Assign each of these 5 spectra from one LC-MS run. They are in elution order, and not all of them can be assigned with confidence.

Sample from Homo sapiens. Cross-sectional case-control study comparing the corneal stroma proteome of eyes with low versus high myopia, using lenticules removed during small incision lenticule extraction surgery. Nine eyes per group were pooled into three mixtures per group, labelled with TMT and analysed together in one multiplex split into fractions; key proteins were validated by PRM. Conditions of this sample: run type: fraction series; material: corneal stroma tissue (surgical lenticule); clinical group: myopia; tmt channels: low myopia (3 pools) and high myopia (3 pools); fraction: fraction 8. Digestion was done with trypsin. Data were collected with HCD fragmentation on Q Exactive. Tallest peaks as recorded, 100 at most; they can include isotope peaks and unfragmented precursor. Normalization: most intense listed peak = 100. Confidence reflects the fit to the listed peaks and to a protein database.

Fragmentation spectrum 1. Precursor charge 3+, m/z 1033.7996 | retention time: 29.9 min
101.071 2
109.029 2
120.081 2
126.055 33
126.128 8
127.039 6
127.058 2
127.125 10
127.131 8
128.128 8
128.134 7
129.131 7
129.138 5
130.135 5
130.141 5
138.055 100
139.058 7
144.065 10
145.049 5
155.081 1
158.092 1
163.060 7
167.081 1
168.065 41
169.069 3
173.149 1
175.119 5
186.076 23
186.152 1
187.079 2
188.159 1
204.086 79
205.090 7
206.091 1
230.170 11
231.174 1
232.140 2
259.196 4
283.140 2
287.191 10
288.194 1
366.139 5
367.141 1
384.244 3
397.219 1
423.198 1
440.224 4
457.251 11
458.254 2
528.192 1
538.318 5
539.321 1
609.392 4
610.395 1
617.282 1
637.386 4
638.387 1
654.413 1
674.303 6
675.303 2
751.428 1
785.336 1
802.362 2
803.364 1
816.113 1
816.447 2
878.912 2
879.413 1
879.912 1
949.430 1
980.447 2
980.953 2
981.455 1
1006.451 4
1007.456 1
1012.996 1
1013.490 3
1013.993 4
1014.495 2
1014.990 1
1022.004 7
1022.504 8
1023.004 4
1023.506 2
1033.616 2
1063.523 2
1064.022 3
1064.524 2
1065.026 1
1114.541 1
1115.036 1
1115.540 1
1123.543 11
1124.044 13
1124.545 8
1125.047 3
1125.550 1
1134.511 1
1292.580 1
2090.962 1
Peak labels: 175.119 y1 +R, 457.251 y4 +PGQ, 617.282 y5 +C(+57.02), 674.303 y6 +G, 802.362 y7 +Q, 949.430 y8 +F, 1006.451 y9 +G, 1134.511 y10 +Q, 1292.580 y12 +GT, 878.912 y17 2+, 287.191 b1 +(+229.16)-G, 384.244 b2 +P, 538.318 b4 +PG, 637.386 b5 +V, 751.428 b6 +N, 158.092 y1-NH3, 440.224 y4-NH3, 259.196 a1, 609.392 a5, 138.055 HexNAc fragment, 144.065 HexNAc fragment, 168.065 HexNAc-2H2O, 186.076 HexNAc-H2O, 204.086 HexNAc, 366.139 HexHexNAc, 528.192 Hex2HexNAc, 1022.004 Y0 2+, 1123.543 Y1 2+, 155.081 internal PG, 283.140 internal PGQ, 101.071 imm. Q, 120.081 imm. F, 230.170 cleaved tag, 126.128 reporter, 127.125 reporter, 127.131 reporter, 128.128 reporter, 128.134 reporter, 129.131 reporter, 129.138 reporter, 130.135 reporter, 130.141 reporter, 139.058 HexNAc fragment isotope, 169.069 HexNAc-2H2O isotope, 187.079 HexNAc-H2O isotope, 205.090 HexNAc isotope, 206.091 HexNAc 2nd isotope, 231.174 cleaved tag isotope, 288.194 b1 isotope, 367.141 HexHexNAc isotope, 458.254 y4 isotope, 539.321 b4 isotope, 610.395 a5 isotope, 638.387 b5 isotope, 675.303 y6 isotope, 803.364 y7 isotope, 879.413 y17 2+ isotope, 879.912 y17 2+ 2nd isotope, 1007.456 y9 isotope, 1022.504 Y0 2+ isotope, 1023.004 Y0 2+ 2nd isotope, 1023.506 Y0 2+ 3rd isotope, 1124.044 Y1 2+ isotope, 1124.545 Y1 2+ 2nd isotope, 1125.047 Y1 2+ 3rd isotope
Best candidate: (+229.16)-GPPGVN(+1054.37)GTQGFQGC(+57.02)PGQR at M+2
Est. probability: 0.90
Intensity explained: 84%; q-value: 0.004; Residues whose order the peaks leave open: P3-G4, G7-T8, P15-Q17

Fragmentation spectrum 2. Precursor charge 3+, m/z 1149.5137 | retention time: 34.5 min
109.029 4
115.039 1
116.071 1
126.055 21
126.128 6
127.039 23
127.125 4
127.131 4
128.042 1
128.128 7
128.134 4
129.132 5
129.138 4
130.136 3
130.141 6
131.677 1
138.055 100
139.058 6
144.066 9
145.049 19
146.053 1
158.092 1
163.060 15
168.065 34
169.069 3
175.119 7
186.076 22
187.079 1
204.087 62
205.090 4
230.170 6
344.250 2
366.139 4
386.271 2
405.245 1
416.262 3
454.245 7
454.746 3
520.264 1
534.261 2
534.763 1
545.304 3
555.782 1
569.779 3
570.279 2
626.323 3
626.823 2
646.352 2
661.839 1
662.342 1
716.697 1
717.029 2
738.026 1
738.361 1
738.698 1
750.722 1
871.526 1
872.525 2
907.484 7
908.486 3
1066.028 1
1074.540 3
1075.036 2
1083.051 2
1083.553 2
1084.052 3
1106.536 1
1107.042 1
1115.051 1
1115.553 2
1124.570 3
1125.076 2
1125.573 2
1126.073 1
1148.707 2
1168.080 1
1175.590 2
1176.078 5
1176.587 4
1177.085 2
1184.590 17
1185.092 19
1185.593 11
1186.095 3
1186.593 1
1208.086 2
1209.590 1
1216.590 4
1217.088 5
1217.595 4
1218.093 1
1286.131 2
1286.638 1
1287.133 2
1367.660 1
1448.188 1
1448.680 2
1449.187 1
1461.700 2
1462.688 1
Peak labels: 175.119 y1 +R, 416.262 y3 +QI, 545.304 y4 +E, 646.352 y5 +T, 386.271 b1 +(+229.16)-R, 907.484 b6, 454.245 b6 2+, 534.261 b7 2+ +C(+57.02), 569.779 b8 2+ +A, 626.323 b9 2+ +L, 661.839 b10 2+ +A, 158.092 y1-NH3, 138.055 HexNAc fragment, 144.066 HexNAc fragment, 168.065 HexNAc-2H2O, 186.076 HexNAc-H2O, 204.087 HexNAc, 366.139 HexHexNAc, 1115.051 Y0 2+, 1216.590 Y1 2+, 230.170 cleaved tag, 126.128 reporter, 127.125 reporter, 127.131 reporter, 128.128 reporter, 128.134 reporter, 129.132 reporter, 129.138 reporter, 130.136 reporter, 130.141 reporter, 139.058 HexNAc fragment isotope, 169.069 HexNAc-2H2O isotope, 187.079 HexNAc-H2O isotope, 205.090 HexNAc isotope, 454.746 b6 2+ isotope, 534.763 b7 2+ isotope, 570.279 b8 2+ isotope, 626.823 b9 2+ isotope, 662.342 b10 2+ isotope, 908.486 b6 isotope, 1115.553 Y0 2+ isotope, 1217.088 Y1 2+ isotope, 1217.595 Y1 2+ 2nd isotope, 1218.093 Y1 2+ 3rd isotope
Best candidate: (+229.16)-RGTFTDC(+57.02)ALAN(+1216.42)M(+15.99)TEQIR at M+1
Est. probability: 0.90
Intensity explained: 64%; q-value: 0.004; Residues whose order the peaks leave open: G2-D6, N11-M12, Q15-I16

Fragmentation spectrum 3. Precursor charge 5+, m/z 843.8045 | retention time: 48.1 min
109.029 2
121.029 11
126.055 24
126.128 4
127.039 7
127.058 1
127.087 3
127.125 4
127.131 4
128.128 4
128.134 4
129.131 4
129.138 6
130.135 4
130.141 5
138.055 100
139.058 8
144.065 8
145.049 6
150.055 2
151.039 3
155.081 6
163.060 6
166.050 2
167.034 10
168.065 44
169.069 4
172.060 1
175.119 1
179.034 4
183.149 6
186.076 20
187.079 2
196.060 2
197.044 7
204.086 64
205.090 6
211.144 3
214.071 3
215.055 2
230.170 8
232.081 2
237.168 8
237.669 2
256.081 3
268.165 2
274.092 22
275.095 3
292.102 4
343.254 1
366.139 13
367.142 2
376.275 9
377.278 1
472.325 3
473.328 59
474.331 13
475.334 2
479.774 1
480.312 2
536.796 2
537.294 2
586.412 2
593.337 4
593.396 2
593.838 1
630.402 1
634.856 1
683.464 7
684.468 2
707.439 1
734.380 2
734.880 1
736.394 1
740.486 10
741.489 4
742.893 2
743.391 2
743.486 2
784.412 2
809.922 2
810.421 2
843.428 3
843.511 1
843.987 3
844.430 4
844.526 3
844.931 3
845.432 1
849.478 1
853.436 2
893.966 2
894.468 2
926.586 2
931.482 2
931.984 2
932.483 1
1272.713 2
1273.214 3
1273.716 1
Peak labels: -
Best candidate: no reliable match

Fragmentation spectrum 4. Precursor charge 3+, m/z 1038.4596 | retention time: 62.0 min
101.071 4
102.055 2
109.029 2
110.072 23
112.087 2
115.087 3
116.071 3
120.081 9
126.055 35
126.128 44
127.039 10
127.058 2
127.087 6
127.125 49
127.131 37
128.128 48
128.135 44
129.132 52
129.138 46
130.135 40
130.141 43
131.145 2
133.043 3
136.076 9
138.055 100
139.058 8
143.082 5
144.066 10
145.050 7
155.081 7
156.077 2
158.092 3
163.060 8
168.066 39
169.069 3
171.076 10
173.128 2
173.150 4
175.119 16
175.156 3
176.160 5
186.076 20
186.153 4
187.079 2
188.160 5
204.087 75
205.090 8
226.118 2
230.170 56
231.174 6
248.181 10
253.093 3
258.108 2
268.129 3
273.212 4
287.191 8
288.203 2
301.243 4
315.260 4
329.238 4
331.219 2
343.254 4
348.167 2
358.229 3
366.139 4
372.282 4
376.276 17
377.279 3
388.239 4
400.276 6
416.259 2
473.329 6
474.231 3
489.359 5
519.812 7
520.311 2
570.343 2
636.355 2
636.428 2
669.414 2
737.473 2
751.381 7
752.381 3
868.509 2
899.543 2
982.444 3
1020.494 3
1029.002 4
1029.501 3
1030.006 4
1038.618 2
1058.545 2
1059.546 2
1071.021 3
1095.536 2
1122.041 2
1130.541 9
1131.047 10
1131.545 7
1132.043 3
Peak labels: 175.119 y1 +R, 288.203 y2 +I, 416.259 y3 +Q, 287.191 b1 +(+229.16)-G, 388.239 b2 +T, 636.355 b4 +FT, 751.381 b5 +D, 982.444 b7 +C(+57.02)A, 1095.536 b8 +L, 158.092 y1-NH3, 138.055 HexNAc fragment, 144.066 HexNAc fragment, 168.066 HexNAc-2H2O, 186.076 HexNAc-H2O, 204.087 HexNAc, 366.139 HexHexNAc, 1029.002 Y0 2+, 1130.541 Y1 2+, 258.108 internal EQ, 101.071 imm. Q, 102.055 imm. E, 112.087 imm. R-NH3, 120.081 imm. F, 133.043 imm. C(cam), 230.170 cleaved tag, 126.128 reporter, 127.125 reporter, 127.131 reporter, 128.128 reporter, 128.135 reporter, 129.132 reporter, 129.138 reporter, 130.135 reporter, 130.141 reporter, 131.145 reporter, 139.058 HexNAc fragment isotope, 169.069 HexNAc-2H2O isotope, 187.079 HexNAc-H2O isotope, 205.090 HexNAc isotope, 231.174 cleaved tag isotope, 752.381 b5 isotope, 1029.501 Y0 2+ isotope, 1030.006 Y0 2+ 2nd isotope, 1131.047 Y1 2+ isotope, 1131.545 Y1 2+ 2nd isotope, 1132.043 Y1 2+ 3rd isotope
Best candidate: (+229.16)-GTFTDC(+57.02)ALAN(+1054.37)MTEQIR at M+2
Est. probability: 0.90
Intensity explained: 75%; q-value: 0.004; Residues whose order the peaks leave open: F3-T4, C6-A7, A9-E13

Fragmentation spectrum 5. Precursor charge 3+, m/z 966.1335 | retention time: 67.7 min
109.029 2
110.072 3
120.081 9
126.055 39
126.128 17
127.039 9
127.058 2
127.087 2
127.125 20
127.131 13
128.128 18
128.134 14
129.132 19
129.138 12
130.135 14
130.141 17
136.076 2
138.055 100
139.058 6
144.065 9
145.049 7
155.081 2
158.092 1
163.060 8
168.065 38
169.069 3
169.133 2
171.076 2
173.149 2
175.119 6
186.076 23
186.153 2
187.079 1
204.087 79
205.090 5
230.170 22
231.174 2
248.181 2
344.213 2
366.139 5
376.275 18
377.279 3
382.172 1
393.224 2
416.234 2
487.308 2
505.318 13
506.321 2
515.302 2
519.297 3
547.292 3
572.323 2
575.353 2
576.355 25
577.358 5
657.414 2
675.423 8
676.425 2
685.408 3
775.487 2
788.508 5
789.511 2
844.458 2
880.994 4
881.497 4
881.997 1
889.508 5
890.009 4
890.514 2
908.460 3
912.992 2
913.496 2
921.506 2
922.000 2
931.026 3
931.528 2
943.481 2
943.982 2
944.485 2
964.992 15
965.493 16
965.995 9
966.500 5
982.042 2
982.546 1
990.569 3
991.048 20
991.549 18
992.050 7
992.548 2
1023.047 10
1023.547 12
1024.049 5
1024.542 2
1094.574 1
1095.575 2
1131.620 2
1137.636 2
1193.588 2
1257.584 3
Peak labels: 376.275 y1 +K(+229.16), 505.318 y2 +E, 576.355 y3 +A, 675.423 y4 +V, 788.508 y5 +L, 990.569 y7 +SD, 1137.636 y8 +F, 344.213 b1 +(+229.16)-N, 487.308 y2-H2O, 657.414 y4-H2O, 138.055 HexNAc fragment, 144.065 HexNAc fragment, 168.065 HexNAc-2H2O, 186.076 HexNAc-H2O, 204.087 HexNAc, 366.139 HexHexNAc, 921.506 Y0 2+, 1023.047 Y1 2+, 120.081 imm. F, 230.170 cleaved tag, 126.128 reporter, 127.125 reporter, 127.131 reporter, 128.128 reporter, 128.134 reporter, 129.132 reporter, 129.138 reporter, 130.135 reporter, 130.141 reporter, 139.058 HexNAc fragment isotope, 169.069 HexNAc-2H2O isotope, 187.079 HexNAc-H2O isotope, 205.090 HexNAc isotope, 231.174 cleaved tag isotope, 377.279 y1 isotope, 506.321 y2 isotope, 577.358 y3 isotope, 676.425 y4 isotope, 789.511 y5 isotope, 922.000 Y0 2+ isotope, 1023.547 Y1 2+ isotope, 1024.049 Y1 2+ 2nd isotope, 1024.542 Y1 2+ 3rd isotope
Best candidate: (+229.16)-N(+1054.37)M(+15.99)TLFSDLVAEK(+229.16)
Est. probability: 0.90
Intensity explained: 69%; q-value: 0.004; Residues whose order the peaks leave open: M2-L4, S6-D7